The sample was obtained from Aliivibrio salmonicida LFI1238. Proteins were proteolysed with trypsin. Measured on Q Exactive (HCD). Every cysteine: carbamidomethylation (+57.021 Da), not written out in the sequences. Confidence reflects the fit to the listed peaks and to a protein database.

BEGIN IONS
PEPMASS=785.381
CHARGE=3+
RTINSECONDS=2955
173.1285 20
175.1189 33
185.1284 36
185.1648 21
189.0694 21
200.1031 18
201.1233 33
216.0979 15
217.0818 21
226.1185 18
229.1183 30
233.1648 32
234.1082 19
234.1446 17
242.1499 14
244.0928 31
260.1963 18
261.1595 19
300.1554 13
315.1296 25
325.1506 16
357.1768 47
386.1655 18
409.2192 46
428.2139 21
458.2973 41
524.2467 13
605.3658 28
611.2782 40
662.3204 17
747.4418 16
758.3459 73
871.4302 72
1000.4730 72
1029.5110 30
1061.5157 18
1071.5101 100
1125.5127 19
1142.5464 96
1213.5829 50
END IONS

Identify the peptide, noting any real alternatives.
DSQLGQRLDQAAAELFSDFSR
Certainty: fairly high, 90%
Could also be: none found

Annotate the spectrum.
175.1189 is y1; 200.1031 is QA internal; 201.1233 is LD-CO internal; 216.0979 is SQ internal; 229.1183 is LD internal; 233.1648 is LF-CO internal; 242.1499 is QL internal; 244.0928 is DQ internal; 261.1595 is LF internal; 315.1296 is DQA internal; 357.1768 is LDQ internal; 386.1655 is DQAA internal; 409.2192 is y3; 428.2139 is LDQA internal; 524.2467 is y4; 611.2782 is y5; 662.3204 is y12-H2O 2+; 758.3459 is y6; 871.4302 is y7; 1000.4730 is y8; 1071.5101 is y9; 1125.5127 is y10-NH3; 1142.5464 is y10; 1213.5829 is y11

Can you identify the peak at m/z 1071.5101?
That's y9 at m/z 1071.5101, in other words the last 9 residues (AELFSDFSR), charge 1+.

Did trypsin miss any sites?
The peptide has 1, after R7.